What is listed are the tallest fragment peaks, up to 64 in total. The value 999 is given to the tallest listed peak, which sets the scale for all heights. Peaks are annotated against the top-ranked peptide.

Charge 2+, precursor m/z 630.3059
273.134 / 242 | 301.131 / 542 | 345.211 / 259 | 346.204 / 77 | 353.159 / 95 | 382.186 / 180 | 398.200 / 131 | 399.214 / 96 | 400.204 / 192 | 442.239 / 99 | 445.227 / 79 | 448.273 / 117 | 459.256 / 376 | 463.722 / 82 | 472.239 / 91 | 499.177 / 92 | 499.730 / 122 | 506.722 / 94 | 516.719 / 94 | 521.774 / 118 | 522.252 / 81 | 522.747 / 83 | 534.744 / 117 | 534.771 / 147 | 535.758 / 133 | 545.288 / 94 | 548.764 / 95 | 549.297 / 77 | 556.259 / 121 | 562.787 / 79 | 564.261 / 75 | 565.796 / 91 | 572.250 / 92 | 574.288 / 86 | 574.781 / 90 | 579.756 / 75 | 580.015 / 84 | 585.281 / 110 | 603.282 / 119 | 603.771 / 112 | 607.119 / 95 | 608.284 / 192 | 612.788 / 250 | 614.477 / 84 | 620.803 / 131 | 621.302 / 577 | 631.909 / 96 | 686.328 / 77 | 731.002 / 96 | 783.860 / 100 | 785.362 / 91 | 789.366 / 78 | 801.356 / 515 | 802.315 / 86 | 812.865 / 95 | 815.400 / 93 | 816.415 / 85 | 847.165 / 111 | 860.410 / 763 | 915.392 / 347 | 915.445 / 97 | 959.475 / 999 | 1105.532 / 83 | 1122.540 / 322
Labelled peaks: 273.134: a2, 301.131: b2, 345.211: y3, 382.186: b3-H2O, 400.204: b3, 459.256: y4, 506.722: b9^2, 574.288: y5, 585.281: b5, 621.302: parent-H2O^2, 686.328: b6, 789.366: y7, 801.356: b7, 860.410: y8, 915.392: b8, 959.475: y9, 1105.532: y10-NH3, 1122.540: y10
Candidates, best first:
1. HYVANTDNPTK - confident
Mods: none
Chemical formula: C54H82N16O19
Precursor error: +2.4 ppm
Intensity explained: 55%
Backbone bonds with an ion: 9 of 10
Measured neutral mass: 1258.597 Da
Order not fixed by the main ion series: T10-K11

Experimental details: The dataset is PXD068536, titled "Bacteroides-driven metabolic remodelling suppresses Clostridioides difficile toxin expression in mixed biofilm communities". The sample is from Phocaeicola dorei CL02T00C15. The study asks how Bacteroides species change Clostridioides difficile toxin expression in mixed biofilms. Proteomics compares Phocaeicola (Bacteroides) dorei biofilms grown alone with biofilms co-cultured with C. difficile, three biological replicates each. Conditions of this sample: strain: CL02T00C15; medium: SAB+ broth. The proteins underwent trypsin digestion. Data acquired on timsTOF Pro.